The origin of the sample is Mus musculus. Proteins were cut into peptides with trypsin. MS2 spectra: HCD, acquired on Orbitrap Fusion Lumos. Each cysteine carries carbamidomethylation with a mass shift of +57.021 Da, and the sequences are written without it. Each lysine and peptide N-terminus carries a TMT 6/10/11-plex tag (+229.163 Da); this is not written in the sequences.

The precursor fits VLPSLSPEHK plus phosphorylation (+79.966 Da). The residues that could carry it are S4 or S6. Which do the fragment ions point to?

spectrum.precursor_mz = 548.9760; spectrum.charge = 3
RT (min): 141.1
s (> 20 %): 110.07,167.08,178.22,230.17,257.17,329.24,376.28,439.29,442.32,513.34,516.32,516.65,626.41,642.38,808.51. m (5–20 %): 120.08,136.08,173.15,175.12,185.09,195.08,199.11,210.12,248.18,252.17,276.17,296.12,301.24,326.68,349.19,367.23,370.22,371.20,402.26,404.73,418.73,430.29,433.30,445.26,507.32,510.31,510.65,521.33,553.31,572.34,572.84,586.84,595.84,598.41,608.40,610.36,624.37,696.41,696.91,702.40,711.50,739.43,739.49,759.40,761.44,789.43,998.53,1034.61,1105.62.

The site turns out to be S6: VLPSLS(ph)PEHK. The observation of b4 at 626.41 and b5 at 739.49 is consistent with S6 and inconsistent with S4.

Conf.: 99%
Annotated peaks: 376.28 is y1 +K, 513.34 is y2 +H, 257.17 is y2^2, 642.38 is y3 +E, 739.43 is y4 +P, 370.22 is y4^2, 329.24 is b1 +V, 442.32 is b2 +L, 626.41 is b4 +PS, 739.49 is b5 +L, 624.37 is y3-H2O, 404.73 is y5-H3PO4^2, 1105.62 is y8-H3PO4, 553.31 is y8-H3PO4^2, 608.40 is b4-H2O, 808.51 is b6-H3PO4, 1034.61 is b8-H3PO4, 301.24 is a1, 598.41 is a4, 711.50 is a5, 516.32 is precursor-H3PO4^3, 167.08 is int PS-H2O, 185.09 is int PS, 110.07 is Imm-H, 230.17 is cleaved tag